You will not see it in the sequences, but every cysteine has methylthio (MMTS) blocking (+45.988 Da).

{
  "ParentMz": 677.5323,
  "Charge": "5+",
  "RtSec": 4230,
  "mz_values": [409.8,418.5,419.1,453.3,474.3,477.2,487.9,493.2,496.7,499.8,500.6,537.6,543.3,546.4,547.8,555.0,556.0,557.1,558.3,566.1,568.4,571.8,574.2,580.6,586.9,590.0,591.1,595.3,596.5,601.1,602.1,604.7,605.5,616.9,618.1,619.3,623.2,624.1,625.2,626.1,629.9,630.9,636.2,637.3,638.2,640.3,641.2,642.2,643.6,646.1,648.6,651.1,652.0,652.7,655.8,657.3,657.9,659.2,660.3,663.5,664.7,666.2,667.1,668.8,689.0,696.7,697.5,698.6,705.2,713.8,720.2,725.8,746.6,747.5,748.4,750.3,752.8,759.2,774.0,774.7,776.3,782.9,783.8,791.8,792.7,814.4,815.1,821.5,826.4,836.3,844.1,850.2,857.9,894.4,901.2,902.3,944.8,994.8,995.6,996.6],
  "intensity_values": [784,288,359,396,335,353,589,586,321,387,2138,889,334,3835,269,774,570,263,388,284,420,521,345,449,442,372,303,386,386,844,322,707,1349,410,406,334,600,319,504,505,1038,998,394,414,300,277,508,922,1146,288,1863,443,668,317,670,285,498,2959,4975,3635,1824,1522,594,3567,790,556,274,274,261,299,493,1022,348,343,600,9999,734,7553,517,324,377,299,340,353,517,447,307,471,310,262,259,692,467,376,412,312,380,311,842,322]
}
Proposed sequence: QSSGLYSLSSVVSVTSSSQPVTCNVAHPATNTK selected as M+1
Confidence: 0.65
Not ruled out: QSSGLYSLSSVVSVTSSSQPVTCN(+0.98)VAHPATNTK (0.10); QSSGLYSLSSVVSVTSSSQPVTCNVAHPATN(+0.98)TK (0.05)
Deamidation and a 13C precursor both add about 1 Da.
Matched peaks, taking the likeliest candidate: 750.3 = y14++ or y7-H2O, 759.2 = y22+++, 648.6 = b13++, 725.8 = y21+++, 601.1 = y17+++ or y11++

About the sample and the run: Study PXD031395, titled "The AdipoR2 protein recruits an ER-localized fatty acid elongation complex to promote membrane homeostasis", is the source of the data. The study's record names Caenorhabditis elegans and Homo sapiens. Sample conditions: material: whole worms; genotype: HA::PAQR-2 (endogenous tag); extract: anti-HA immunoprecipitate; method: Orbitrap Fusion, CID ion trap. The peptides come from proteins digested with trypsin. Precursors were fragmented using CID. Fragment m/z values are accurate only to about 0.5.